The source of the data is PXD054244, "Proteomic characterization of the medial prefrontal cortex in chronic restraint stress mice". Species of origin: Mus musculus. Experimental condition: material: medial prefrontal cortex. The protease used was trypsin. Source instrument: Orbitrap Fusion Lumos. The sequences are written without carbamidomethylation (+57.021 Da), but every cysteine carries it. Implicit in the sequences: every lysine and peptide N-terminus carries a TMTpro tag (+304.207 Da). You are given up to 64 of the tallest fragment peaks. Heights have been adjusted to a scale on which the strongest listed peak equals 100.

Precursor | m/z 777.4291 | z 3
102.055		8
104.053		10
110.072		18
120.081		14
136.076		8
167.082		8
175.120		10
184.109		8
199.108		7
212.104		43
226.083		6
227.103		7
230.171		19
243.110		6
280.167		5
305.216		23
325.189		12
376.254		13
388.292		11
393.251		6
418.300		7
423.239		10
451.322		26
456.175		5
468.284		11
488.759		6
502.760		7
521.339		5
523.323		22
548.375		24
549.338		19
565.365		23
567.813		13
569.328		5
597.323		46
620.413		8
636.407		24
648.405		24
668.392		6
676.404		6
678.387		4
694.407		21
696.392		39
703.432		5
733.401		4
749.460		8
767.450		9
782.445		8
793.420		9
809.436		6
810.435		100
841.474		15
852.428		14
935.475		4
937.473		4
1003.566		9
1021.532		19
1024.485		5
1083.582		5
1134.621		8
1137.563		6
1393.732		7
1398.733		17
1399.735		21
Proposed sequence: YEVNPNLINQFENK (prob. 99%)
Modifications: only the fixed ones; Calculated mass: 2329.2563 Da; Mass error: +3.9 ppm; Matched intensity: 53%; Bond coverage: 11 of 13; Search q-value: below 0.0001; From protein: CTP synthase 2 (Ctps2, P70303); Residues: 482-495; Neutral mass: 2329.265 Da; Order not fixed by the main ion series: P5-N6, N9-Q10
Matched peaks: 102.055 is E immonium | 120.081 is F immonium | 136.076 is Y immonium | 184.109 is int. NP-CO | 212.104 is int. NP | 243.110 is int. NQ | 305.216 is whole tag | 325.189 is int. PNL | 451.322 is y1 | 468.284 is b1 | 565.365 is y2 | 569.328 is a2 | 597.323 is b2 | 668.392 is a3 | 676.404 is y3-H2O | 678.387 is b3-H2O | 694.407 is y3 | 696.392 is b3 | 782.445 is a4 | 809.436 is y11-NH3^2 | 810.435 is b4 | 841.474 is y4 | 1021.532 is b6 | 1083.582 is y6 | 1134.621 is b7
Further peaks fit a co-eluting peptide: ILGDINSDFTR [z=2] - 175.120 is y1 | 423.239 is y3 | 703.432 is b4 | 852.428 is y7 | 1137.563 is y10